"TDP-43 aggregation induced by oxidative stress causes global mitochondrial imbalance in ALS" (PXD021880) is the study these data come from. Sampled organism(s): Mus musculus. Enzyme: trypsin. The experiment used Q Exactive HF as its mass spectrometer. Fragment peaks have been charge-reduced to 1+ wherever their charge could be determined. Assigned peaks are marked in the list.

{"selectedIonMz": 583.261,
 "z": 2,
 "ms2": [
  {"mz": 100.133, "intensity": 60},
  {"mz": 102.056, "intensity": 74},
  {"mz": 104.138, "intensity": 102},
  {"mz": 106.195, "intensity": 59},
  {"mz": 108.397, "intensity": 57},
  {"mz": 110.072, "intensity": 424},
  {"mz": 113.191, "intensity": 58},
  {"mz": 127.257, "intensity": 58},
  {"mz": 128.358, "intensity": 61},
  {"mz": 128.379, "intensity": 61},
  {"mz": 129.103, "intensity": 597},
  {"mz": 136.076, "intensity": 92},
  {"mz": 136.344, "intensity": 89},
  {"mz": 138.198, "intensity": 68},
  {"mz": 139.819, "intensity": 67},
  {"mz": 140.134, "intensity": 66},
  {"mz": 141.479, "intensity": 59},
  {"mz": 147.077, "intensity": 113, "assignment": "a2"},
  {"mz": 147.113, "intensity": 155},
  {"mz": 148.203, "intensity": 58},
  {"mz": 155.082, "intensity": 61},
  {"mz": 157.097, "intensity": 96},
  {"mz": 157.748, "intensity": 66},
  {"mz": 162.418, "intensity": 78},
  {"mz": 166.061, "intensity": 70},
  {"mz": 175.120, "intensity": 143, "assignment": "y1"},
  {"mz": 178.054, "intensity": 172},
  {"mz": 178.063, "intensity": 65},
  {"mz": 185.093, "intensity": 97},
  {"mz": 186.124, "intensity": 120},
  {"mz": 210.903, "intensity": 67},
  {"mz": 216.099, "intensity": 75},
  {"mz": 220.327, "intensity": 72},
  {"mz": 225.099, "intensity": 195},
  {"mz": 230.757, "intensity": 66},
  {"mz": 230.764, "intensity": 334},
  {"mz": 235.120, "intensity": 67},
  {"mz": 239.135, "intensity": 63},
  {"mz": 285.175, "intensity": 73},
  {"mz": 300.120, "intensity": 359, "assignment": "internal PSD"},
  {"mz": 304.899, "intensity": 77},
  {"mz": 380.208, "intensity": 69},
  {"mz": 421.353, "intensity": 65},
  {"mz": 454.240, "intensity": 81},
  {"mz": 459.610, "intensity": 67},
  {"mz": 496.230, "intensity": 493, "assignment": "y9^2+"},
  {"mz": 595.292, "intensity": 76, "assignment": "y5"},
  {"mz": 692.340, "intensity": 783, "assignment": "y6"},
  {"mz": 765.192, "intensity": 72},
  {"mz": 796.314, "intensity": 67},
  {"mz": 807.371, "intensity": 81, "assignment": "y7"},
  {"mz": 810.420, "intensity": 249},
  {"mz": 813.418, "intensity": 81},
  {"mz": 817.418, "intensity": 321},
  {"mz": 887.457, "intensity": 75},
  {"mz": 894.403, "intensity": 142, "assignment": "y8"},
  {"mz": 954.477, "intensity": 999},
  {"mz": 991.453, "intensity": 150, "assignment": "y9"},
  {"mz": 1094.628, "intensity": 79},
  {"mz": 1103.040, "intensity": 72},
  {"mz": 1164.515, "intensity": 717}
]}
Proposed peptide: SSPSDPMTTSR (prob. 0.99)
Mods: none
Theoretical neutral mass: 1164.5081 Da
Matched intensity: 25%
Backbone bonds with an ion: 6 of 10
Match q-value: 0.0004
Protein match: RNA-binding protein Nova-1 (Nova1, Q9JKN6)
Position in protein: 160-170
Observed mass: 1164.507 Da
Order not fixed by the main ion series: M7-S10